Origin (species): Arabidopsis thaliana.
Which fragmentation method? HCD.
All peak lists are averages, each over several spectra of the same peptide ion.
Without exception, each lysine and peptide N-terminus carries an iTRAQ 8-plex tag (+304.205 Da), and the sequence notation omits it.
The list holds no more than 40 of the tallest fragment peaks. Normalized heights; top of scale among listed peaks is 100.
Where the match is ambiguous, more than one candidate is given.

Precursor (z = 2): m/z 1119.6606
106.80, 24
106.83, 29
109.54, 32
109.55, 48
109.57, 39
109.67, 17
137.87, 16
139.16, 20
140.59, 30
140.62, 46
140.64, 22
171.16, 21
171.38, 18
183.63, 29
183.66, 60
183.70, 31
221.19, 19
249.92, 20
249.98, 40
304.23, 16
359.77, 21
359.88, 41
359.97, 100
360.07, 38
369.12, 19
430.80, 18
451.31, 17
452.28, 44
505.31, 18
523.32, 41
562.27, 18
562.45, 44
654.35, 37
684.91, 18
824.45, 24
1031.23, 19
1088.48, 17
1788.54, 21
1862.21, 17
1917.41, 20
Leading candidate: FAMLGAAGAIAPEILGK
Estimated probability: 90%
Other possibilities: -
Mods: only the fixed ones; Elemental formula: C89[13C]14H172N24[15N]2O26S; Matched intensity: 16%; Backbone bonds with an ion: 5 of 16
Interpreted peaks: 451.31 is y1+, 452.28 is b1+, 505.31 is b2-H2O+, 523.32 is b2+, 654.35 is b3+, 824.45 is b5+